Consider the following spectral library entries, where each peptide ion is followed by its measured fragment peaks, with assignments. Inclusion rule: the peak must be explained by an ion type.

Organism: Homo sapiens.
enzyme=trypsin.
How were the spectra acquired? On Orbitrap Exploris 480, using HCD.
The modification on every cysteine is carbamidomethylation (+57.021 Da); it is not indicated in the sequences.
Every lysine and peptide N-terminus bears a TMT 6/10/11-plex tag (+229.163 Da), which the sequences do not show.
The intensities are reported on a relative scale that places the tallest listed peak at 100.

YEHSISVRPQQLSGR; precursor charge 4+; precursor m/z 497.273
• 110.071 → 100 [imm. H]
• 112.087 → 8 [imm. R-NH3]
• 136.075 → 6 [imm. Y]
• 158.092 → 8 [y1-NH3]
• 173.129 → 15 [int SI-CO]
• 175.119 → 15 [y1]
• 201.123 → 7 [int SI]
• 230.170 → 36 [cleaved tag]
• 330.170 → 20 [b3++]
• 364.682 → 6 [b4-H2O++]
• 393.232 → 13 [b1]
• 492.770 → 14 [parent-H2O++++]
• 493.024 → 20 [parent-H2O++++ iso1]
• 494.284 → 16 [a2]
• 522.274 → 71 [b2]
• 564.317 → 40 [y10++]
• 620.859 → 19 [y11++]
• 621.363 → 22 [y11++ iso1]
• 655.373 → 5 [y12-H2O++]
• 664.375 → 28 [y12++]
• 785.424 → 28 [y7]
Probability correct: 0.99

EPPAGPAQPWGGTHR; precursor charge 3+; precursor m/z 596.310
• 110.071 → 22 [imm. H]
• 155.082 → 13 [int GP]
• 169.097 → 8 [int PA]
• 175.119 → 20 [y1]
• 226.119 → 8 [int QP]
• 230.170 → 33 [cleaved tag]
• 297.158 → 7 [int PAQ]
• 323.173 → 7 [int PPAG]
• 331.221 → 7 [a1]
• 359.214 → 24 [b1]
• 405.705 → 8 [y7++]
• 456.265 → 23 [b2]
• 491.259 → 6 [int PPAGPA]
• 527.266 → 29 [y5]
• 624.356 → 26 [b4]
• 681.376 → 100 [b5]
• 713.345 → 25 [y6]
• 793.370 → 9 [y7-NH3]
• 810.401 → 65 [y7]
• 821.469 → 6 [a7]
• 822.473 → 6 [a7 iso1]
• 849.467 → 11 [b7]
• 921.427 → 7 [y8-NH3]
Probability correct: 0.99